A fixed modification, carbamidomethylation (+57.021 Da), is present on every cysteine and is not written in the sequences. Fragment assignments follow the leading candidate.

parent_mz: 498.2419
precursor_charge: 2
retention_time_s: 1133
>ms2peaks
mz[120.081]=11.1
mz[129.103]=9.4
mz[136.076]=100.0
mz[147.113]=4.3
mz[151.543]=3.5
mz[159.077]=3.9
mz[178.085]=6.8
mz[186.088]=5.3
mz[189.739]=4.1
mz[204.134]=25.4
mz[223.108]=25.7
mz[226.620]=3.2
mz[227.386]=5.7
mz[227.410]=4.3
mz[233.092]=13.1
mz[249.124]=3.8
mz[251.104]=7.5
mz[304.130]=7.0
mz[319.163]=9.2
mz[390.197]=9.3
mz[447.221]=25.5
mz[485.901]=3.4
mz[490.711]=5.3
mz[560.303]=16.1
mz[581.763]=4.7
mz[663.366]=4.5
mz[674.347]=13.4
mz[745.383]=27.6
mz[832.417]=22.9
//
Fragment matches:
y1 +K 147.113
y2 +G 204.134
y3 +N[Deamidated] 319.163
y4 +A 390.197
y5 +G 447.221
y6 +L 560.303
y7 +N 674.347
y8 +A 745.383
y9 +S 832.417
b2 +YS 251.104
y1-H2O 129.103
b2-H2O 233.092
b3-H2O 304.130
a2 223.108
internal SA 159.077
internal AN 186.088
immonium Y 136.076
Candidate peptides:
1. YSANLGAN[Deamidated]GK: 0.99
PTMs: deamidation on N8
Precursor error: -2.7 ppm
Intensity explained: 84%
Neutral mass: 994.469 Da

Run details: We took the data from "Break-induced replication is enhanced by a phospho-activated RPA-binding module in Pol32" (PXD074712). Species in the dataset: Escherichia coli and Saccharomyces cerevisiae. Protein digestion was performed with trypsin. MS/MS on Orbitrap Exploris 480, fragmentation by HCD.